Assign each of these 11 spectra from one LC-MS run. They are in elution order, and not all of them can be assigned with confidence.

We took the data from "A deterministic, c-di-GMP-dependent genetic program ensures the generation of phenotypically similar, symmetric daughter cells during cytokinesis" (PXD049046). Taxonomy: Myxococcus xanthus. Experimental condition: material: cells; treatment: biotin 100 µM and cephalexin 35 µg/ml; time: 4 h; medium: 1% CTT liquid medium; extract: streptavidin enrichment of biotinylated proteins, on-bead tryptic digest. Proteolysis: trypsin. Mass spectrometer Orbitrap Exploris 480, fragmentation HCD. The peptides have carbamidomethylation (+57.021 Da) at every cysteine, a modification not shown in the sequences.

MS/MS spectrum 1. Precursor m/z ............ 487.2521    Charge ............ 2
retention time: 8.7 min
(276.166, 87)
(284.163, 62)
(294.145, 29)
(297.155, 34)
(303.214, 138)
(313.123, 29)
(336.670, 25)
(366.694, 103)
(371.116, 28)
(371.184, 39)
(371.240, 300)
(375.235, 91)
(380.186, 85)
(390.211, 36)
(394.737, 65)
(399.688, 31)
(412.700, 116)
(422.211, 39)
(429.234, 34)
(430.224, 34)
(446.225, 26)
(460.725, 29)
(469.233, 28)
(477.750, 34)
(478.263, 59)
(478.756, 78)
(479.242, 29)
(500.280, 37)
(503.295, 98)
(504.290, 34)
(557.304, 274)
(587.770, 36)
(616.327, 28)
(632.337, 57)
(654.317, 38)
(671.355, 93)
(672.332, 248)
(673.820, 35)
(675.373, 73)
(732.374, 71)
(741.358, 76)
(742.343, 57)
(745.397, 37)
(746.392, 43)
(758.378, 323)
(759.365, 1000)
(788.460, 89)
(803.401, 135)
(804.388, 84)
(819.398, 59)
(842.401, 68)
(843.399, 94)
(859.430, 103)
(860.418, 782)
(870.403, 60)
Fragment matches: [(284.16, "b3-18"), (336.67, "y6(2+)"), (371.18, "y7-18(2+)"), (371.24, "y3"), (380.19, "y7(2+)"), (500.28, "y4"), (557.30, "y5"), (654.32, "y6-18"), (672.33, "y6"), (741.36, "y7-18"), (742.34, "y7-17"), (759.37, "y7"), (842.40, "y8-18"), (860.42, "y8")]
Sequences that fit:
#1 LTSN[Deamidated]GEPVR, probability 99%
Calculated monoisotopic mass: 972.4876 Da
Intensity explained: 53%
Bonds covered: 6 of 8
Neutral mass: 972.490 Da
Stretches of unproven order: P7-R9

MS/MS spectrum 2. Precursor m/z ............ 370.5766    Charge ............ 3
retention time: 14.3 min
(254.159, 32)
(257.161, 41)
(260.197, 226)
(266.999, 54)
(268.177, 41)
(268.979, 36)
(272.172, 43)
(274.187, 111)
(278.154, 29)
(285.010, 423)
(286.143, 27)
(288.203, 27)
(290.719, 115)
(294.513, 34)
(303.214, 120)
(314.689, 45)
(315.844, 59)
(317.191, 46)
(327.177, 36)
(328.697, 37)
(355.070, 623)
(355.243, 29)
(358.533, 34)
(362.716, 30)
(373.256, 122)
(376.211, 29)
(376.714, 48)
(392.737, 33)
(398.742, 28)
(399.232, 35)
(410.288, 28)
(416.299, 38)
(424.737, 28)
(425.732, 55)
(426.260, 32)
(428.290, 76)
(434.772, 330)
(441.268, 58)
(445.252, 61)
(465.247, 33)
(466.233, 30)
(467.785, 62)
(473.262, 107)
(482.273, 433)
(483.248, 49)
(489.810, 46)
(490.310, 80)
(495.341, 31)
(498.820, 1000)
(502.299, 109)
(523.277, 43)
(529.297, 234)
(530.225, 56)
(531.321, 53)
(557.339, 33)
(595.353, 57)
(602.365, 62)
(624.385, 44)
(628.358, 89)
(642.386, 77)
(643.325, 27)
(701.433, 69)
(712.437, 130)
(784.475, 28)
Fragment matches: [(257.16, "y2-17"), (274.19, "y2"), (355.24, "y3-18"), (373.26, "y3"), (426.26, "y7-17(2+)"), (434.77, "y7(2+)"), (441.27, "int IEVV"), (489.81, "y8-18(2+)"), (490.31, "y8-17(2+)"), (495.34, "b4"), (498.82, "y8(2+)"), (502.30, "y4"), (712.44, "y6")]
Sequences that fit:
#1 LKRPIEVVR, probability 99%
Calculated monoisotopic mass: 1108.7081 Da
Intensity explained: 34%
Bonds covered: 7 of 8
Neutral mass: 1108.708 Da
Stretches of unproven order: V8-R9

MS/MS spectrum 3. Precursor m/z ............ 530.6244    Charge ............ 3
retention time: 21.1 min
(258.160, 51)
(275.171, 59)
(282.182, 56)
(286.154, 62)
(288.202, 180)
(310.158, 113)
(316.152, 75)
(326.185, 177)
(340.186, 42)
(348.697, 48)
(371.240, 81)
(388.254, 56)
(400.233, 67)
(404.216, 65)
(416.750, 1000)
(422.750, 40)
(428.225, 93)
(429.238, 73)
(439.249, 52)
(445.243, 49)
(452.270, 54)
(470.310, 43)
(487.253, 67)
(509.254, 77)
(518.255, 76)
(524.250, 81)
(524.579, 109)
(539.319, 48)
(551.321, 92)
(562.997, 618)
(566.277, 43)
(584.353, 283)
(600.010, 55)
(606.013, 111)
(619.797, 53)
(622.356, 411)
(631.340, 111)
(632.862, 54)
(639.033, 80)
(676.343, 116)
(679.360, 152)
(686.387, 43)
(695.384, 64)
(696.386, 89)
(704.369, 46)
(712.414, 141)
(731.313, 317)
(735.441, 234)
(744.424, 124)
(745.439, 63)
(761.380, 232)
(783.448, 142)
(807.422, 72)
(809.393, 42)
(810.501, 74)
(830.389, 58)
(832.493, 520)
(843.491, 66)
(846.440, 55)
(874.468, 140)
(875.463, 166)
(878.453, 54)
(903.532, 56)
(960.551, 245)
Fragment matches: [(340.19, "b5(2+)"), (371.24, "y3"), (404.22, "b6(2+)"), (470.31, "y4"), (509.25, "b3"), (566.28, "b4"), (584.35, "y5"), (679.36, "b5"), (695.38, "y6-17"), (712.41, "y6"), (783.45, "y7"), (807.42, "b6"), (878.45, "b7")]
Sequences that fit:
#1 GPK[Biotin]GLQAQNVRPV, probability 80%
#2 something unlisted, probability 20%
Neutral mass: 1588.851 Da

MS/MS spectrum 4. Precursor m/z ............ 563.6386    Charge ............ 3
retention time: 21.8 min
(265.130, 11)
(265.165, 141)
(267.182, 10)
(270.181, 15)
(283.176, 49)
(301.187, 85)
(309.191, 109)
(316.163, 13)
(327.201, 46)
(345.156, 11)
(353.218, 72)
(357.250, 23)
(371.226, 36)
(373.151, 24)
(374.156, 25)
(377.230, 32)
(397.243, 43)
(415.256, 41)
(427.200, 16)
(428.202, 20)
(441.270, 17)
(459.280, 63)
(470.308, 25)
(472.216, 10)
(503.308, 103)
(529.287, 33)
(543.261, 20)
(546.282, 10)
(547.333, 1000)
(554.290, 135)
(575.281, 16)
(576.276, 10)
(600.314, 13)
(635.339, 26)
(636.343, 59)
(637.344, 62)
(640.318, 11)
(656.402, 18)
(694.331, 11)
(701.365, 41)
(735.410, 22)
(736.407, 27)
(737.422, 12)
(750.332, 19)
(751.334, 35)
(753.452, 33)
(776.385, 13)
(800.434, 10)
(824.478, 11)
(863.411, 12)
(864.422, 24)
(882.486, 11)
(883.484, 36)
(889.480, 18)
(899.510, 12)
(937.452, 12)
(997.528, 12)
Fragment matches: [(283.18, "y3-18"), (301.19, "y3"), (316.16, "b3-18"), (529.29, "y5"), (600.31, "y6"), (701.37, "y7"), (776.39, "b7"), (800.43, "y8"), (889.48, "b8")]
Sequences that fit:
#1 FSVEGKQLVTAPMPGK, probability 90%
Calculated monoisotopic mass: 1687.8967 Da
Intensity explained: 10%
Bonds covered: 6 of 15
Protein match: Acetyl-CoA carboxylase biotin carboxyl carrier protein subunit (BHS09_05700, A0AAE6FWP3)
Neutral mass: 1687.894 Da
Stretches of unproven order: F1-Q7, P12-M13, P14-K16

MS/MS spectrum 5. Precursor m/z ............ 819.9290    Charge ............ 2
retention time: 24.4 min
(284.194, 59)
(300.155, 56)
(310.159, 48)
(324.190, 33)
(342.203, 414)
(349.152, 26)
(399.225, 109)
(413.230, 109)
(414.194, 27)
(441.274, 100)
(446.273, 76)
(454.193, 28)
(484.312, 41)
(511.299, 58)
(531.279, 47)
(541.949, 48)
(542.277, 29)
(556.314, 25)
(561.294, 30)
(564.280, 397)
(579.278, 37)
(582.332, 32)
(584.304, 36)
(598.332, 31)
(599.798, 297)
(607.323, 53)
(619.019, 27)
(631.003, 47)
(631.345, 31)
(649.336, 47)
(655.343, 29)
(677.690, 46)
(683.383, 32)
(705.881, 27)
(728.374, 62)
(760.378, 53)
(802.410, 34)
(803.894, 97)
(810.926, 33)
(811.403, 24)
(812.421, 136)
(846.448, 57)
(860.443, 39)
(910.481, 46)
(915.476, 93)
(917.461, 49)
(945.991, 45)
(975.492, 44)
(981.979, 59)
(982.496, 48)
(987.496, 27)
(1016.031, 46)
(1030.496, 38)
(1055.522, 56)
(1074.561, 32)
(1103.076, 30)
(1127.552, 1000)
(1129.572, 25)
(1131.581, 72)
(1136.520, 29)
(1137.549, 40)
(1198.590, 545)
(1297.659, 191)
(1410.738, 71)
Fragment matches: [(324.19, "b3-18"), (342.20, "b3"), (441.27, "b4"), (446.27, "y4"), (531.28, "b8-17(2+)"), (561.29, "y5"), (564.28, "y8(2+)"), (599.80, "y9(2+)"), (649.34, "y10(2+)"), (705.88, "y11(2+)"), (810.93, "parent-18(2+)"), (915.48, "y6"), (1030.50, "y7"), (1127.55, "y8"), (1198.59, "y9"), (1297.66, "y10"), (1410.74, "y11")]
Sequences that fit:
#1 VEIVAPDK[Biotin]DGTLR, probability 90%
Calculated monoisotopic mass: 1637.8447 Da
Intensity explained: 61%
Bonds covered: 8 of 12
Neutral mass: 1637.843 Da
Stretches of unproven order: V1-E2, G10-R13

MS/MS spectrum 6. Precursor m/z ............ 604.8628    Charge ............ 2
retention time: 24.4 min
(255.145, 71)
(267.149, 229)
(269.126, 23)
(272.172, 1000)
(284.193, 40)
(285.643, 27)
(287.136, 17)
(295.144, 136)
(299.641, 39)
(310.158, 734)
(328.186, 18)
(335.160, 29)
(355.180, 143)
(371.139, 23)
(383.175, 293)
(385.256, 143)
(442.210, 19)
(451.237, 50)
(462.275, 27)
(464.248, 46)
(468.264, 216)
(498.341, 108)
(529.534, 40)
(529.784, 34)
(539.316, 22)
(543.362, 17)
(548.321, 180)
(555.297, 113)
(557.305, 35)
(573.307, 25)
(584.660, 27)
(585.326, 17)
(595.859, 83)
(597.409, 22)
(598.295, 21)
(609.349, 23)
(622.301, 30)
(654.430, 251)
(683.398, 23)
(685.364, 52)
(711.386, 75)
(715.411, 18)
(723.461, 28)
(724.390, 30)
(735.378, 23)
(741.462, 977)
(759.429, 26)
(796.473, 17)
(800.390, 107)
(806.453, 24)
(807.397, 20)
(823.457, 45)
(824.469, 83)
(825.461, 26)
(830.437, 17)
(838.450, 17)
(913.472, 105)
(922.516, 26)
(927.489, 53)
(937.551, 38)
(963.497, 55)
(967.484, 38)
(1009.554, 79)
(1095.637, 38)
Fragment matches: [(255.15, "y2-17"), (272.17, "y2"), (385.26, "y3"), (442.21, "int K[Biotin]S"), (451.24, "b2-17"), (468.26, "b2"), (498.34, "y4"), (539.32, "y8-18(2+)"), (548.32, "y8(2+)"), (555.30, "b3"), (595.86, "parent-18(2+)"), (597.41, "y5"), (654.43, "y6"), (711.39, "b5"), (741.46, "y7"), (796.47, "a6"), (806.45, "b6-18"), (824.47, "b6"), (937.55, "b7"), (1095.64, "y8")]
Sequences that fit:
#1 LK[Biotin]SGVIIPR, probability 90%
Calculated monoisotopic mass: 1207.7111 Da
Intensity explained: 55%
Bonds covered: 7 of 8
Neutral mass: 1207.711 Da
Stretches of unproven order: P8-R9

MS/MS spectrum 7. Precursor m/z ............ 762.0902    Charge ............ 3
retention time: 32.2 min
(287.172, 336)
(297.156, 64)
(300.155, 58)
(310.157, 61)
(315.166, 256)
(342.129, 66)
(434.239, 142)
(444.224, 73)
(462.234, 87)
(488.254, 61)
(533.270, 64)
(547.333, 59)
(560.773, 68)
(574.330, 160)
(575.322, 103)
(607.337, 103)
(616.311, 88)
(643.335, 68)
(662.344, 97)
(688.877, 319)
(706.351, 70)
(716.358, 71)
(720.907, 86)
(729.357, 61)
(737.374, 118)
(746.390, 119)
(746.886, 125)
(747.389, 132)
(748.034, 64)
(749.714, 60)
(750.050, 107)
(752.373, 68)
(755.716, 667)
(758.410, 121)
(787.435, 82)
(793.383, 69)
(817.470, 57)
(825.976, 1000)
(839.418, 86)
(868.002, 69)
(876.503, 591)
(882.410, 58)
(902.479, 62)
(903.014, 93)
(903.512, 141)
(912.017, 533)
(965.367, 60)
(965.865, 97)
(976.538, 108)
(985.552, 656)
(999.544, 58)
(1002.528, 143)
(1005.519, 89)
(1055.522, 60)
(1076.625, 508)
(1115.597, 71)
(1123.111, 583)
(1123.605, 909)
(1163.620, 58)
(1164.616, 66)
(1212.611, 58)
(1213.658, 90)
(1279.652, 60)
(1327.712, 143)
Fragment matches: [(287.17, "a4"), (297.16, "b4-18"), (315.17, "b4"), (434.24, "a5"), (444.22, "b5-18"), (462.23, "b5"), (533.27, "b6"), (607.34, "y11(2+)"), (616.31, "b7-18"), (720.91, "y13(2+)"), (817.47, "y15-17(2+)"), (825.98, "y15(2+)"), (876.50, "y16(2+)"), (903.01, "y17-18(2+)"), (903.51, "y17-17(2+)"), (912.02, "y17(2+)"), (976.54, "y18-18(2+)"), (985.55, "y18(2+)"), (1076.63, "y10"), (1327.71, "y12")]
Sequences that fit:
#1 SGGLFATPIINHPEVGILGVHR, probability 90%
Calculated monoisotopic mass: 2283.2488 Da
Intensity explained: 47%
Bonds covered: 8 of 21
Neutral mass: 2283.249 Da
Stretches of unproven order: S1-L4, P8-I9, P13-R22

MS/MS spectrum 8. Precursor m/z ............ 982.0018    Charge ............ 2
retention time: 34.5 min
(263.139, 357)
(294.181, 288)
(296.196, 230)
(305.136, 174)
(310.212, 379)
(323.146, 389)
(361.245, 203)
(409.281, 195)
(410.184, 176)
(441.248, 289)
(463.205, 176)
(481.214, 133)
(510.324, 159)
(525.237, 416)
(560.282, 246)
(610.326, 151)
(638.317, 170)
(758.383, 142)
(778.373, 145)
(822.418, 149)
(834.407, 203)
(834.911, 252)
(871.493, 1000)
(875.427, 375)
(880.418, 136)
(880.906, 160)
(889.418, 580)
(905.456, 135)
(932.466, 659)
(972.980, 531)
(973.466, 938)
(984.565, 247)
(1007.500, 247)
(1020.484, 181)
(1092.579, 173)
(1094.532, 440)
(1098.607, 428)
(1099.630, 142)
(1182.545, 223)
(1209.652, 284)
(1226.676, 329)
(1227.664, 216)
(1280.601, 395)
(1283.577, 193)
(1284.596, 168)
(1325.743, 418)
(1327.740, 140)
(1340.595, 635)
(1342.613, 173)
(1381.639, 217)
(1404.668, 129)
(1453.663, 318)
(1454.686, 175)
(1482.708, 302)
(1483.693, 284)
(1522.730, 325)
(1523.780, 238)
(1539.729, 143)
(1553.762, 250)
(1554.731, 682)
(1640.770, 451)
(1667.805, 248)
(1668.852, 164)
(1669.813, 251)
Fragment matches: [(294.18, "y2"), (296.20, "b3"), (310.21, "int PVL"), (409.28, "b4"), (441.25, "y3"), (510.32, "b5"), (834.41, "y16(2+)"), (834.91, "y16(2+) iso1"), (875.43, "y17-17(2+)"), (932.47, "y18(2+)"), (972.98, "parent-18(2+)"), (1283.58, "y12"), (1340.60, "y13"), (1453.66, "y14"), (1522.73, "b16"), (1554.73, "y15"), (1667.81, "y16"), (1669.81, "b17")]
Sequences that fit:
#1 VPVLTLGTGTFGGQGDFFK and a sodium ion in place of a proton (+21.982 Da), position not fixed by the fragments, probability 40%
#2 something unlisted, probability 60%
Neutral mass: 1961.989 Da

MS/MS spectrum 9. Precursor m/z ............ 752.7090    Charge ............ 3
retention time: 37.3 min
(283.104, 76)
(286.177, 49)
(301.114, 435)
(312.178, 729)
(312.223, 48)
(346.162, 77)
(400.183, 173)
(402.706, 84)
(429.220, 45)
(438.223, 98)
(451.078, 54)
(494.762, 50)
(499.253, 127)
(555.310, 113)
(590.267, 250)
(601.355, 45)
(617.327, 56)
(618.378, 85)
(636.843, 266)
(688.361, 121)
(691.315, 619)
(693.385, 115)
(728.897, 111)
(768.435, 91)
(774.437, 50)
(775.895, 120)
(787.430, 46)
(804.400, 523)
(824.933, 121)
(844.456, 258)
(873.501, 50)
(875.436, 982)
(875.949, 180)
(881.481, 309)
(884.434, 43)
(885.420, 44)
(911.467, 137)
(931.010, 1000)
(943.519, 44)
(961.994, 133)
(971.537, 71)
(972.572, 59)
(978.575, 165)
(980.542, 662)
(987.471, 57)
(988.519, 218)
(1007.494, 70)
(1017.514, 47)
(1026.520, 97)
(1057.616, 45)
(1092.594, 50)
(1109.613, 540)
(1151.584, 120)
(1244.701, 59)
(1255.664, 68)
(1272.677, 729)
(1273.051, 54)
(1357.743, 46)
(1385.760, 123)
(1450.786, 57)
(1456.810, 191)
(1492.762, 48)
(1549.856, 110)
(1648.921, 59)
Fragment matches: [(617.33, "y5"), (688.36, "y6"), (775.90, "y15(2+)"), (787.43, "y7"), (844.46, "y8"), (875.95, "y17(2+)"), (911.47, "y18(2+)"), (943.52, "y9"), (961.99, "y19(2+)"), (1017.51, "y20-18(2+)"), (1026.52, "y20(2+)")]
Sequences that fit:
#1 GFETATVSEALGQVGVALDVDR with a sodium ion in place of a proton (+21.982 Da); the site is not settled, probability 40%
#2 something unlisted, probability 60%
Neutral mass: 2255.105 Da

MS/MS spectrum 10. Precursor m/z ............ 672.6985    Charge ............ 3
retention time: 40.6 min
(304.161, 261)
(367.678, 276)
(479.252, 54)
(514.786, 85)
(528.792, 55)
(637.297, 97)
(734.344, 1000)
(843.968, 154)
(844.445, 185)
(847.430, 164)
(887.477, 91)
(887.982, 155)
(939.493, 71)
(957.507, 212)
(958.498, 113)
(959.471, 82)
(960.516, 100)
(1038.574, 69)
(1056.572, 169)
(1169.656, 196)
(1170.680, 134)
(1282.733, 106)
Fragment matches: -
Sequences that fit: unknown
Neutral mass: 2015.074 Da

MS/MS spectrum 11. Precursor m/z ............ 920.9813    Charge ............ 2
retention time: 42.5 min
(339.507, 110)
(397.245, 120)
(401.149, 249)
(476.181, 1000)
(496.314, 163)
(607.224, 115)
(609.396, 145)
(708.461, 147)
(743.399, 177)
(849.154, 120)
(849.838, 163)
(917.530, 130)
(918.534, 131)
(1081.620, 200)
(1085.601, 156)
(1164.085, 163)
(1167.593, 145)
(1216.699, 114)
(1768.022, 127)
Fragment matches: [(397.25, "int PVSL"), (401.15, "int PGMD"), (476.18, "y5"), (496.31, "b5"), (607.22, "y6"), (609.40, "b6"), (708.46, "b7")]
Sequences that fit:
#1 LVPVSLVIADINMPGMDG, probability 90%
Calculated monoisotopic mass: 1839.9474 Da
Intensity explained: 53%
Bonds covered: 5 of 17
Protein match: Response regulator (BHS09_30180, A0A4Y6D2A8)
Neutral mass: 1839.948 Da
Stretches of unproven order: L1-S5, I8-N12, P14-G18